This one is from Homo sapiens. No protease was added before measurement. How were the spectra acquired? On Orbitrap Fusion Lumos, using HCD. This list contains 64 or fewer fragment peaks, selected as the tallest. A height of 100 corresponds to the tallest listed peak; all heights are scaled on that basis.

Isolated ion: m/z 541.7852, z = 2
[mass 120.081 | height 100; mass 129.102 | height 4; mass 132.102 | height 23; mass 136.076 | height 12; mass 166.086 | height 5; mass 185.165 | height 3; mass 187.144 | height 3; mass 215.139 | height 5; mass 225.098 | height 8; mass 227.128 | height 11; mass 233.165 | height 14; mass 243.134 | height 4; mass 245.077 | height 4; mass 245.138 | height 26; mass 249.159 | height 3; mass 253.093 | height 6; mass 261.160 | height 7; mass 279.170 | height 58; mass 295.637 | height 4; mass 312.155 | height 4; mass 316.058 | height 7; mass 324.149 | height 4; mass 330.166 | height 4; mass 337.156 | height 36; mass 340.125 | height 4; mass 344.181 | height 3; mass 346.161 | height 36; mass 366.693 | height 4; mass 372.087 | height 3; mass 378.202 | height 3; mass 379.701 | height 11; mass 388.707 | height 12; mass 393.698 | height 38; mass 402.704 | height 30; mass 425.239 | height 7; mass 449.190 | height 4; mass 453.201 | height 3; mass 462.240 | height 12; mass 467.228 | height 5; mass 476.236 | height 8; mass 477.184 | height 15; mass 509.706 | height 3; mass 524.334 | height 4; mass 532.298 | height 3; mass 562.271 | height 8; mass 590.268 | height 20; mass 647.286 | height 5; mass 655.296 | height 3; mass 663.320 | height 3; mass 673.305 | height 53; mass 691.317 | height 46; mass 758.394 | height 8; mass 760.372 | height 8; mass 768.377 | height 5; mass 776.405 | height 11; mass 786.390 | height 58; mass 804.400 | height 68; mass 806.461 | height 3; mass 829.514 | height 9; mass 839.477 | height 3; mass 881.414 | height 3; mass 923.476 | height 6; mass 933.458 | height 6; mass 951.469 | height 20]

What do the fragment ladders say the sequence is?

Given a precursor m/z of 541.7852 and a charge of 2+, the neutral mass equals 1081.556 Da.

Starting from a proton (1.007), the b series reads from the N-terminus:
b2 225.098: +224.091 = perhaps H + S (order unknown)
b3 340.125: +115.027 = D
b4 477.184: +137.059 = H
b5 590.268: +113.084 = L/I
b6 691.317: +101.049 = T
b7 804.400: +113.083 = L/I
b8 951.469: +147.069 = F
Step from the final b ion to the whole peptide (MH+ - H2O): 113.08 = L/I

The steps fix [224.091 Da]DHLTLFL, where a mass stands for residues that they leave open. L is written for L/I.

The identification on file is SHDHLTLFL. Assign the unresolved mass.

SH accounts for the 224.091 gap (calc. 224.091).
Peptide mass: 1081.556 Da (calculated).

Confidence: almost certain
Fragment annotation: y1 = 132.102, y2 = 279.170, b2 = 225.098, b3 = 340.125, b4 = 477.184, b5 = 590.268, b5 2+ = 295.637, b6 = 691.317, b6 2+ = 346.161, b7 = 804.400, b7 2+ = 402.704, b8 = 951.469, b8 2+ = 476.236, y2-H2O = 261.160, b6-H2O = 673.305, b6-H2O 2+ = 337.156, b7-H2O = 786.390, b7-H2O 2+ = 393.698, b8-H2O = 933.458, b8-H2O 2+ = 467.228, a4 = 449.190, a5 = 562.271, a6 = 663.320, a7 = 776.405, a8 = 923.476, int LT-CO = 187.144, int LT = 215.139, int HD = 253.093, F immonium = 120.081